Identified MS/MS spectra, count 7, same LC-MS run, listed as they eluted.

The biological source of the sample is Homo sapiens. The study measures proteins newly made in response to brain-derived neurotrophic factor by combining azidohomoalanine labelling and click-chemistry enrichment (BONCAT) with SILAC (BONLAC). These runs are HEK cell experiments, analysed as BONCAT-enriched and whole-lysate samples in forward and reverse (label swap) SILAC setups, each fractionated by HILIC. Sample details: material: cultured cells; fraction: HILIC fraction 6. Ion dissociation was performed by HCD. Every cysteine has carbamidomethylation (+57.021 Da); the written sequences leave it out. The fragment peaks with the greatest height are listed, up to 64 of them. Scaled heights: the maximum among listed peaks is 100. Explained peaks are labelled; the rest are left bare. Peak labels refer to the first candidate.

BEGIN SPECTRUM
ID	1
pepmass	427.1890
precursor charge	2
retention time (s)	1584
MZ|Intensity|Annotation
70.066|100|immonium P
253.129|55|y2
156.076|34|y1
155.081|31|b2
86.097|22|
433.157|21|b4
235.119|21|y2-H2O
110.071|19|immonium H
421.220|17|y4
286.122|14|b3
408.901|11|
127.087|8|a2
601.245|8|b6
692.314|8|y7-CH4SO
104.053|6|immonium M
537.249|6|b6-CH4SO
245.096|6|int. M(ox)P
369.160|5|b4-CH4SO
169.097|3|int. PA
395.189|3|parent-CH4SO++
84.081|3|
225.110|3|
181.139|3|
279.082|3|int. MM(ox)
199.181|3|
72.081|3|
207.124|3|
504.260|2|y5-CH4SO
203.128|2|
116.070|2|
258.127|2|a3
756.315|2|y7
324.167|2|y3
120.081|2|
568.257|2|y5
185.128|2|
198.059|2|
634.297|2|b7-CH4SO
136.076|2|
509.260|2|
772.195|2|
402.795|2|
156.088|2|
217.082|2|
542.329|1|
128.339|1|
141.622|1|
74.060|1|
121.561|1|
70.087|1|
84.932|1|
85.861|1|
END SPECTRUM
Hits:
  PGMM(ox)PAPH	near certain
Modified residues: oxidation on M4 | Precursor error: +1.4 ppm | Bonds covered: 7 of 7 | Organism: Homo sapiens

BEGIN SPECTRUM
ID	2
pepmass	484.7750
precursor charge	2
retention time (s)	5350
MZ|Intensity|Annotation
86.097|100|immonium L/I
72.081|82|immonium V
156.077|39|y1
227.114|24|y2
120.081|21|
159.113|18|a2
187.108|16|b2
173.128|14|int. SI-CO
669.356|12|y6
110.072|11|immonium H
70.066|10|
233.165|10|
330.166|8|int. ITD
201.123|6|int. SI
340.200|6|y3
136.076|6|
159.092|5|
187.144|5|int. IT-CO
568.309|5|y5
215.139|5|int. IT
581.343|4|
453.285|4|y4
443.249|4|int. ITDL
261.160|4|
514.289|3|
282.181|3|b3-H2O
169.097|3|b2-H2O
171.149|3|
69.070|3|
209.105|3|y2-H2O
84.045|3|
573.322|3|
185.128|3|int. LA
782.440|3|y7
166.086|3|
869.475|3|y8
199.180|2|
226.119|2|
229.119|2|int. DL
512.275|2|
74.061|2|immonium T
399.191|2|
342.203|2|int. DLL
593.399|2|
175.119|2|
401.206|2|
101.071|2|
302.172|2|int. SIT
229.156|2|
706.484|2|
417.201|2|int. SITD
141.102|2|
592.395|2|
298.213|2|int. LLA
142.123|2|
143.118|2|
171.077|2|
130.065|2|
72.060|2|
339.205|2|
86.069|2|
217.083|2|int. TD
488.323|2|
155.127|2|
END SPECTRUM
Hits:
  VSITDLLAH	near certain
Modified residues: none | Precursor error: +1.7 ppm | Bonds covered: 8 of 8 | Organism: Homo sapiens

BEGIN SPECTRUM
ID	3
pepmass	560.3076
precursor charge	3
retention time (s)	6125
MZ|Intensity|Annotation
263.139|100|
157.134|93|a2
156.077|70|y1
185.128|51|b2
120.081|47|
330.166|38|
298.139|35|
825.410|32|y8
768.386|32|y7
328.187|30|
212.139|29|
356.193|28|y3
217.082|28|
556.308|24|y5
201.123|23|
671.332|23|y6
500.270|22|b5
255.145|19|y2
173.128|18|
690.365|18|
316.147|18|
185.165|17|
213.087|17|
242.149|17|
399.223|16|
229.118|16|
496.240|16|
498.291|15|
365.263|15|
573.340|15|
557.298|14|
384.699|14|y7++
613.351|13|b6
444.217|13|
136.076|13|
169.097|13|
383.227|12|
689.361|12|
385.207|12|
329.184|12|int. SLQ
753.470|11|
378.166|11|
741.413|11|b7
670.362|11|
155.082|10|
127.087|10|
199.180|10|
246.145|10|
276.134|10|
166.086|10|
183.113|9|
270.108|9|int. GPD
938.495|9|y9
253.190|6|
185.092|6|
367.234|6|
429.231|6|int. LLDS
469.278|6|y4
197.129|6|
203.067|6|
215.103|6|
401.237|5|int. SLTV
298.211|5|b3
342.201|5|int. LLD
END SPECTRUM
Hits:
  ALLDSLQLGPDSLTVH	near certain
Modified residues: none | Precursor error: +4.3 ppm | Bonds covered: 13 of 15 | Organism: Homo sapiens

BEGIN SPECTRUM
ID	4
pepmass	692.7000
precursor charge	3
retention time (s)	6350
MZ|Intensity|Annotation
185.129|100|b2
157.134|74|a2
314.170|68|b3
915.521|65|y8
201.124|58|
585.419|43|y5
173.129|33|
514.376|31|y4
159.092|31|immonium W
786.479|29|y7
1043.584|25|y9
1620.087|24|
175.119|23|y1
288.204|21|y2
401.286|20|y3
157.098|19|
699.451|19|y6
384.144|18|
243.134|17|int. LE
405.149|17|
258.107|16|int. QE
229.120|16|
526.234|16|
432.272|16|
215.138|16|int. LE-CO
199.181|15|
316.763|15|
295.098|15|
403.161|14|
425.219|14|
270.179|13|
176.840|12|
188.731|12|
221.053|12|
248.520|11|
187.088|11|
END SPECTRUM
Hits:
  ALEIWGAEYQESNALLLR	near certain
Modified residues: none | Precursor error: +4.5 ppm | Bonds covered: 11 of 17 | Organism: Homo sapiens

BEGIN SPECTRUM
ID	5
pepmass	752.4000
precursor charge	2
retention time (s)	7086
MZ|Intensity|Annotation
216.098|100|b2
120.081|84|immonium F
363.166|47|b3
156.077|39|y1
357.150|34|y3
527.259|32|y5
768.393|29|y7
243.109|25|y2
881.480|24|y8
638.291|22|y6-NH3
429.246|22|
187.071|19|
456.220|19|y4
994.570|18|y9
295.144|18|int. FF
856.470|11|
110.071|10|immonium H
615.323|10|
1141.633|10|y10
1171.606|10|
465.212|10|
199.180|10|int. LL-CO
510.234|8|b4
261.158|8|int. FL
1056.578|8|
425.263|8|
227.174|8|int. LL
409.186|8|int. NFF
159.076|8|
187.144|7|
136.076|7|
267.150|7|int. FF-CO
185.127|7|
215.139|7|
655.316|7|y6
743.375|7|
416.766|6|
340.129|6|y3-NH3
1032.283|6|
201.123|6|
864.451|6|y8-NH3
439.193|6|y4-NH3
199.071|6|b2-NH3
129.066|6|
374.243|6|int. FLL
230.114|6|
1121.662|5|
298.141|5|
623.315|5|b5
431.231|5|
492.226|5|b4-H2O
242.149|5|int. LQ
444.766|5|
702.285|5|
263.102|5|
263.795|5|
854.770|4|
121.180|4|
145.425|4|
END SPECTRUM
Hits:
  TNFFLLLQAVNSH	near certain
Modified residues: none | Precursor error: -1.8 ppm | Bonds covered: 11 of 12 | Organism: Homo sapiens

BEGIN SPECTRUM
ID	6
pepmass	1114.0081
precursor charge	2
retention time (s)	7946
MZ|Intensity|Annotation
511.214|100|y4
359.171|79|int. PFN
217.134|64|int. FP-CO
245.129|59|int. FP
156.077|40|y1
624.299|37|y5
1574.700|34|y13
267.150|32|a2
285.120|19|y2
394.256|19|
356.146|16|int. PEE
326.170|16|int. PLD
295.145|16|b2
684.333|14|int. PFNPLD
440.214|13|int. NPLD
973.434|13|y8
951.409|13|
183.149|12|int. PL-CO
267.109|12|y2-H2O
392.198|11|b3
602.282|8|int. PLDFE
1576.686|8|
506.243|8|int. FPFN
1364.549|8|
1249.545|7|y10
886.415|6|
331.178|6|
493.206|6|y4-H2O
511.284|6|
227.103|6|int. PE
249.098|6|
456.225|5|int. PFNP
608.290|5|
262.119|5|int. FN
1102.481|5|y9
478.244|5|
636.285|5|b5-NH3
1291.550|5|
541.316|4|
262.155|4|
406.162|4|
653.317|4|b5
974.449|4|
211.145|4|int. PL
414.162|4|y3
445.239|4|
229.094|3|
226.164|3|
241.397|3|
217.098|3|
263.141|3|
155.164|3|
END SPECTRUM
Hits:
  FFPFNPLDFESFDLPEEH	near certain
Modified residues: none | Precursor error: +3.2 ppm | Bonds covered: 11 of 17 | Organism: Homo sapiens

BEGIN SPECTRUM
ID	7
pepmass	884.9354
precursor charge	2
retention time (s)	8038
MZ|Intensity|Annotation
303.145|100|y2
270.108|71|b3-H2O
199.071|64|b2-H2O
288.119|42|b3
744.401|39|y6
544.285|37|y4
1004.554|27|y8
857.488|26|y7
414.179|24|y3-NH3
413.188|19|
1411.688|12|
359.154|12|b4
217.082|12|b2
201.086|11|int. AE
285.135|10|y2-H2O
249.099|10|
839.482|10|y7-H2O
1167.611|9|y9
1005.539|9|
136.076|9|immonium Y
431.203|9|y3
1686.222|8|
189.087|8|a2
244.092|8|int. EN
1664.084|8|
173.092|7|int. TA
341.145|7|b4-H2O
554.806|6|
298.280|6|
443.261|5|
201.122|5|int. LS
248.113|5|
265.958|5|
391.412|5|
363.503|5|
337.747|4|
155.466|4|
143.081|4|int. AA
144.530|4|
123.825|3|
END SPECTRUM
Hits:
  DTAAENYFLSILQHF	near certain
Modified residues: none | Precursor error: +5.3 ppm | Bonds covered: 10 of 14 | Organism: Homo sapiens